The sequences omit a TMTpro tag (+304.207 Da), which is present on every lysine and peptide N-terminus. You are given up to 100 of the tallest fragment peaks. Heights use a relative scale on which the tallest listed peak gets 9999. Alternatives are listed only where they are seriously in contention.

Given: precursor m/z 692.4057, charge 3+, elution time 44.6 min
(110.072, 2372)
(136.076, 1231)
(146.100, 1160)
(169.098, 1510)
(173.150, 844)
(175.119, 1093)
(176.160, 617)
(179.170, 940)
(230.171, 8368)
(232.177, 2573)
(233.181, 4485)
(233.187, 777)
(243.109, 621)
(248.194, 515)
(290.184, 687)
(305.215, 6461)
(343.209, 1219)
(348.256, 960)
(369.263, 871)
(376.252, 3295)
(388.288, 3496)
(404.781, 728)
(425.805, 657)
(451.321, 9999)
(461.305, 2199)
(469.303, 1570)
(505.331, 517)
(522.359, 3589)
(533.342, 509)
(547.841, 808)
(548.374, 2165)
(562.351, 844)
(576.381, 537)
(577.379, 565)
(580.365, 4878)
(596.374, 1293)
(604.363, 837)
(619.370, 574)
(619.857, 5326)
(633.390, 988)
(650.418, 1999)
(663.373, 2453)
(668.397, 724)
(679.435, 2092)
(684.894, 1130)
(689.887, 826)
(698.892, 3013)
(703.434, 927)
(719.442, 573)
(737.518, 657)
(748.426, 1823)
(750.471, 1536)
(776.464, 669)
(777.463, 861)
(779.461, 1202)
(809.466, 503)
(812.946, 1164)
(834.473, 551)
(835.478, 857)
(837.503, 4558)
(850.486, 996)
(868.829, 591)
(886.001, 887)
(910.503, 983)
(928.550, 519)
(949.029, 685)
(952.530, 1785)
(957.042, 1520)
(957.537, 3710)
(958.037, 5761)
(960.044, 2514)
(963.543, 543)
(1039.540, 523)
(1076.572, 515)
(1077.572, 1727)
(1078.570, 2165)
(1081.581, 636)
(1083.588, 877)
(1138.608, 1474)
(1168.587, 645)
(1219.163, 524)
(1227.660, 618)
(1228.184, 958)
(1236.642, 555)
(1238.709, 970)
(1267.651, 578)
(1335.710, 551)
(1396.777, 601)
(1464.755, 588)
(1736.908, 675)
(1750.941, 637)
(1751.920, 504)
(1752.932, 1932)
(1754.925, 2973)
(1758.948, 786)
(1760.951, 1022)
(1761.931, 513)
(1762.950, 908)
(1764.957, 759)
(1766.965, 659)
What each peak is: 451.321 (y1), 580.365 (y2), 679.435 (y3), 750.471 (y4), 837.503 (y5), 952.530 (y6), 1138.608 (y7), 1267.651 (y8), 850.486 (y9^2), 376.252 (b1), 404.781 (b2^2), 469.303 (b3^2), 1238.709 (b5), 619.857 (b5^2), 663.373 (b6^2), 1396.777 (b7), 698.892 (b7^2), 748.426 (b8^2), 812.946 (b9^2), 562.351 (y2-H2O), 689.887 (b7-H2O^2), 348.256 (a1), 305.215 (intact tag)
Assignment: AKEWDSAVEK (near certain)
Molecular formula: C75[13C]21H154N16[15N]6O27
Calculated mass: 2074.1880 Da
Backbone bonds with an ion: 9 of 9
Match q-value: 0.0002
Source protein: Coiled-coil domain-containing protein 141 (Ccdc141, E9Q8Q6)
Position in protein: 298-307
Measured neutral mass: 2074.195 Da
Residues whose order the peaks leave open: none

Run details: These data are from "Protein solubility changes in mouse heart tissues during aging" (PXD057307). Organism: Mus musculus. Recorded for this sample: material: heart tissue; fraction: 40. For digestion, trypsin was used. Tandem mass spectra were obtained on Q Exactive HF by means of HCD fragmentation.